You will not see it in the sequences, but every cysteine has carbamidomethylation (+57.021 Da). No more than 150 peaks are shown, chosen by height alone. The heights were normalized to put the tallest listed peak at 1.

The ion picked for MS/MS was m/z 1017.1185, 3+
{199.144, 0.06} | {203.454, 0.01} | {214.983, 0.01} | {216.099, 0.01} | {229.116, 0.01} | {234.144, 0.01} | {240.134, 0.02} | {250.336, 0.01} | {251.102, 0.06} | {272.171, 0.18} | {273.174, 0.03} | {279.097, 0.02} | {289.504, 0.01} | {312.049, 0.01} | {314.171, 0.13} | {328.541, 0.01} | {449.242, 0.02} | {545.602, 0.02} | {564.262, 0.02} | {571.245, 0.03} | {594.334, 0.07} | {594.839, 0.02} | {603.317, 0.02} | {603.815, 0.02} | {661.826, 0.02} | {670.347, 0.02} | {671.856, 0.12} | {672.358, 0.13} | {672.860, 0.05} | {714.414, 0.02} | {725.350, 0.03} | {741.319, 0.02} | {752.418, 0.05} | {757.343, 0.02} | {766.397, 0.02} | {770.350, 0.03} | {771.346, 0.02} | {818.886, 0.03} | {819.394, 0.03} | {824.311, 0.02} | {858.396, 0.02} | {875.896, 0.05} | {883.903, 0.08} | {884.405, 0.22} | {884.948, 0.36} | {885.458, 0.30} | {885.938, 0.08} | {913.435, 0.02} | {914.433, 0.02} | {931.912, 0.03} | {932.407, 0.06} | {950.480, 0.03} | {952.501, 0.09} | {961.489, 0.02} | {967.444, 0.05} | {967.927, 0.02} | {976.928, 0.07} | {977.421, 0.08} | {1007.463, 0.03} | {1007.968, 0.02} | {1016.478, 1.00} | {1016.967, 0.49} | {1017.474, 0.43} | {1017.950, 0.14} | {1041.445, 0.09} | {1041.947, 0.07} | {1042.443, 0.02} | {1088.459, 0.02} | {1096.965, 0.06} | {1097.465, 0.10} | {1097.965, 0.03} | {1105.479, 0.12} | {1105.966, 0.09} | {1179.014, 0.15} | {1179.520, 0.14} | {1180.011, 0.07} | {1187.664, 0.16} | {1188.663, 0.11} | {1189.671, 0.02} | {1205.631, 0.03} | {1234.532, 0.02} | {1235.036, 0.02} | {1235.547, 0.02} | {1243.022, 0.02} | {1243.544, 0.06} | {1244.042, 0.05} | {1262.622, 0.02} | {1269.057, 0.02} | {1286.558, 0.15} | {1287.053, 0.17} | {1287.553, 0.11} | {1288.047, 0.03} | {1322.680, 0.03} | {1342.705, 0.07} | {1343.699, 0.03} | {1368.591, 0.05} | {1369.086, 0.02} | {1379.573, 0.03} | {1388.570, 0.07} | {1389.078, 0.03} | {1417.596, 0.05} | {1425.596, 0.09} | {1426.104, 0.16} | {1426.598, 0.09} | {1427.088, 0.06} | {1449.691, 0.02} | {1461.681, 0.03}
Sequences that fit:
1. VVDYSQFQESDDADEDYGRDSGPPTKK with an M+1 precursor (0.90)
Modified residues: none
Explained intensity: 29%
Backbone bonds with an ion: 12 of 26
From protein: Nuclear ubiquitous casein and cyclin-dependent kinase substrate 1 (NUCKS1, Q9H1E3)
Organism: Homo sapiens
Order not fixed by the main ion series: S10-D11, D12-D14, E15-D16, Y17-D20, S21-K27
Matched peaks: 199.144 b2, 314.171 b3, 564.262 b5, 603.317 y11++, 603.815 y11++ iso1, 714.414 y7, 725.350 y13++, 875.896 y16++, 967.444 b8, 967.927 y18-H2O++, 976.928 y18++, 977.421 y18++ iso1, 1041.445 y19++, 1041.947 y19++ iso1, 1042.443 y19++ iso2, 1096.965 y20-NH3++, 1097.465 y20-NH3++ iso1, 1097.965 y20-NH3++ iso2, 1105.479 y20++, 1179.014 y21++, 1179.520 y21++ iso1, 1205.631 y11, 1234.532 y22-NH3++, 1235.036 y22-NH3++ iso1, 1235.547 y22-NH3++ iso2, 1243.022 y22++, 1286.558 y23++, 1287.053 y23++ iso1, 1287.553 y23++ iso2, 1288.047 y23++ iso3, 1425.596 y25++, 1426.104 y25++ iso1, 1426.598 y25++ iso2, 1449.691 y13

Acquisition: Species of origin: Homo sapiens. Recorded for this sample: run type: fraction series; material: cell lysate tryptic digest; method: 2D SCX-RP UHPLC-MS/MS, long gradients; fraction: SCX 50 mM salt step. The protein sample was treated with trypsin for digestion. The fragmentation method was HCD.